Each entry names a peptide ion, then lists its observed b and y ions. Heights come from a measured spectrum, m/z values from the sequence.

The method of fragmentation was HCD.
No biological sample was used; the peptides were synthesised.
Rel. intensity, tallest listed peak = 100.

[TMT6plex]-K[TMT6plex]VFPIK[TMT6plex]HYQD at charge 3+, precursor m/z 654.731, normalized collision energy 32
mz[134.045] = 3.0 "y1"
mz[262.103] = 5.0 "y2"
mz[294.218] = 24.0 "b1++"
mz[343.752] = 44.0 "b2++"
mz[417.286] = 100.0 "b3++"
mz[425.167] = 6.0 "y3"
mz[460.245] = 3.0 "y5++"
mz[465.812] = 9.0 "b4++"
mz[522.354] = 15.0 "b5++"
mz[562.226] = 22.0 "y4"
mz[565.314] = 14.0 "y7++"
mz[587.428] = 14.0 "b1"
mz[638.848] = 4.0 "y8++"
mz[686.497] = 11.0 "b2"
mz[700.983] = 40.0 "b6++"
mz[769.513] = 14.0 "b7++"
mz[833.565] = 16.0 "b3"
mz[851.045] = 3.0 "b8++"
mz[919.484] = 14.0 "y5"
mz[1032.568] = 4.0 "y6"
mz[1043.702] = 6.0 "b5"
mz[1129.620] = 26.0 "y7"
mz[1276.689] = 5.0 "y8"

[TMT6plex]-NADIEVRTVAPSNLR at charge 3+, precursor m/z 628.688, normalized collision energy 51
mz[175.119] = 56.0 "y1"
mz[288.203] = 7.0 "y2"
mz[293.669] = 2.0 "y5++"
mz[344.213] = 26.0 "b1"
mz[402.246] = 3.0 "y3"
mz[415.250] = 17.0 "b2"
mz[429.246] = 2.0 "y8++"
mz[489.278] = 5.0 "y4"
mz[514.290] = 4.0 "b7++"
mz[530.277] = 100.0 "b3"
mz[556.830] = 2.0 "y10++"
mz[564.814] = 2.0 "b8++"
mz[586.331] = 12.0 "y5"
mz[614.348] = 3.0 "b9++"
mz[643.361] = 15.0 "b4"
mz[649.867] = 2.0 "b10++"
mz[657.368] = 8.0 "y6"
mz[756.436] = 4.0 "y7"
mz[772.404] = 15.0 "b5"
mz[857.484] = 5.0 "y8"
mz[871.472] = 2.0 "b6"

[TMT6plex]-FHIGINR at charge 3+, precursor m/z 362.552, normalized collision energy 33
mz[175.119] = 15.0 "y1"
mz[257.652] = 16.0 "b2++"
mz[289.162] = 7.0 "y2"
mz[314.194] = 1.0 "b3++"
mz[342.705] = 4.0 "b4++"
mz[355.209] = 2.0 "y6++"
mz[377.239] = 67.0 "b1"
mz[402.246] = 10.0 "y3"
mz[459.267] = 100.0 "y4"
mz[514.298] = 58.0 "b2"
mz[572.352] = 17.0 "y5"
mz[684.403] = 1.0 "b4"

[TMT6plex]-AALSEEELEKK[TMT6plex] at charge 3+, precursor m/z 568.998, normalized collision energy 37
mz[252.689] = 12.0 "y2++"
mz[301.207] = 9.0 "b1"
mz[317.210] = 8.0 "y3++"
mz[372.244] = 20.0 "b2"
mz[373.752] = 14.0 "y4++"
mz[376.276] = 100.0 "y1"
mz[438.274] = 10.0 "y5++"
mz[485.328] = 35.0 "b3"
mz[502.795] = 3.0 "y6++"
mz[504.371] = 62.0 "y2"
mz[572.361] = 26.0 "b4"
mz[610.832] = 3.0 "y8++"
mz[633.413] = 55.0 "y3"
mz[701.403] = 50.0 "b5"
mz[702.893] = 3.0 "y10++"
mz[746.497] = 19.0 "y4"
mz[830.446] = 44.0 "b6"
mz[875.540] = 9.0 "y5"
mz[959.488] = 47.0 "b7"
mz[1072.572] = 7.0 "b8"
mz[1201.615] = 5.0 "b9"

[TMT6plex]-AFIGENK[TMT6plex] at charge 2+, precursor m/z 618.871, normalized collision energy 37
mz[301.207] = 36.0 "b1"
mz[376.276] = 43.0 "y1"
mz[448.276] = 40.0 "b2"
mz[490.319] = 18.0 "y2"
mz[561.360] = 21.0 "b3"
mz[618.381] = 100.0 "b4"
mz[676.383] = 39.0 "y4"
mz[747.424] = 12.0 "b5"
mz[789.467] = 16.0 "y5"
mz[861.467] = 8.0 "b6"
mz[936.535] = 17.0 "y6"

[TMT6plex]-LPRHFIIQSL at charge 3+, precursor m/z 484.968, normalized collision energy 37
mz[110.071] = 34.0 "imm(H)"
mz[132.102] = 29.0 "y1"
mz[219.134] = 24.0 "y2"
mz[298.708] = 3.0 "b3++"
mz[343.254] = 12.0 "b1"
mz[367.237] = 10.0 "b4++"
mz[440.771] = 56.0 "b5++"
mz[497.313] = 100.0 "b6++"
mz[553.855] = 46.0 "b7++"
mz[596.408] = 3.0 "b3"
mz[617.885] = 28.0 "b8++"
mz[661.401] = 4.0 "b9++"
mz[880.535] = 3.0 "b5"
mz[993.620] = 5.0 "b6"
mz[1106.704] = 3.0 "b7"

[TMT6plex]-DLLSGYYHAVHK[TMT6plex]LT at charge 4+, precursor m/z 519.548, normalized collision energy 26
mz[233.150] = 7.6 "y2"
mz[399.903] = 10.1 "y8+++"
mz[449.290] = 7.6 "y6++"
mz[454.257] = 15.2 "y9+++"
mz[458.281] = 100.0 "b2"
mz[473.264] = 20.3 "y10+++"
mz[502.275] = 45.6 "y11+++"
mz[517.819] = 44.3 "y7++"
mz[571.365] = 50.6 "b3"
mz[590.407] = 10.1 "y3"
mz[599.351] = 53.2 "y8++"
mz[615.014] = 25.3 "b12+++"
mz[658.397] = 13.9 "b4"
mz[674.859] = 8.9 "b10++"
mz[680.882] = 13.9 "y9++"
mz[709.393] = 58.3 "y10++"
mz[715.419] = 26.6 "b5"
mz[752.909] = 86.1 "y11++"
mz[826.535] = 7.6 "y5"
mz[878.482] = 12.7 "b6"

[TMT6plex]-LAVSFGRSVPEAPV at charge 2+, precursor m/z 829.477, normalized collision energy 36
mz[215.139] = 100.0 "y2"
mz[286.176] = 17.0 "y3"
mz[343.254] = 63.0 "b1"
mz[414.291] = 55.0 "b2"
mz[480.795] = 14.0 "b7++"
mz[512.271] = 16.0 "y5"
mz[513.360] = 30.0 "b3"
mz[524.311] = 11.0 "b8++"
mz[573.845] = 12.0 "b9++"
mz[600.392] = 23.0 "b4"
mz[611.340] = 1.0 "y6"
mz[622.372] = 4.0 "b10++"
mz[686.893] = 48.0 "b11++"
mz[722.411] = 23.0 "b12++"
mz[747.460] = 7.0 "b5"
mz[770.938] = 4.0 "b13++"
mz[804.482] = 4.0 "b6"
mz[854.473] = 1.0 "y8"
mz[911.495] = 4.0 "y9"
mz[1047.615] = 3.0 "b8"
mz[1058.563] = 5.0 "y10"
mz[1145.595] = 13.0 "y11"
mz[1244.663] = 10.0 "y12"
mz[1315.700] = 18.0 "y13"
mz[1372.779] = 9.0 "b11"
mz[1443.816] = 5.0 "b12"

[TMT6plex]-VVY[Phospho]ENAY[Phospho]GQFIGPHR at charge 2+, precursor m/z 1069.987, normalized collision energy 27
mz[175.119] = 42.0 "y1"
mz[329.239] = 74.0 "b1"
mz[409.231] = 23.0 "y3"
mz[428.307] = 45.0 "b2"
mz[466.252] = 100.0 "y4"
mz[579.336] = 22.0 "y5"
mz[671.337] = 20.0 "b3"
mz[726.405] = 26.0 "y6"
mz[800.379] = 30.0 "b4"
mz[854.463] = 8.0 "y7"
mz[905.871] = 6.0 "y14++"
mz[911.485] = 21.0 "y8"
mz[914.422] = 25.0 "b5"
mz[982.931] = 7.0 "b14++"
mz[985.459] = 16.0 "b6"
mz[1154.514] = 14.0 "y9"
mz[1225.551] = 10.0 "y10"
mz[1228.489] = 15.0 "b7"
mz[1339.594] = 13.0 "y11"
mz[1413.569] = 9.0 "b9"
mz[1468.637] = 9.0 "y12"
mz[1560.637] = 12.0 "b10"
mz[1673.722] = 19.0 "b11"
mz[1711.667] = 13.0 "y13"
mz[1730.743] = 10.0 "b12"
mz[1810.735] = 17.0 "y14"

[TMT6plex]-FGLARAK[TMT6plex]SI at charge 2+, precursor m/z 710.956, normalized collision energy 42
mz[377.239] = 92.9 "b1"
mz[387.745] = 15.3 "b5++"
mz[434.260] = 100.0 "b2"
mz[437.787] = 5.1 "y6++"
mz[522.840] = 6.1 "y8++"
mz[547.344] = 90.8 "b3"
mz[576.392] = 43.9 "y3"
mz[601.892] = 23.5 "b7++"
mz[618.381] = 59.2 "b4"
mz[645.408] = 29.6 "b8++"
mz[647.429] = 82.7 "y4"
mz[774.482] = 29.6 "b5"
mz[803.530] = 11.2 "y5"
mz[845.519] = 30.6 "b6"
mz[874.567] = 15.3 "y6"
mz[987.651] = 8.2 "y7"
mz[1044.673] = 54.1 "y8"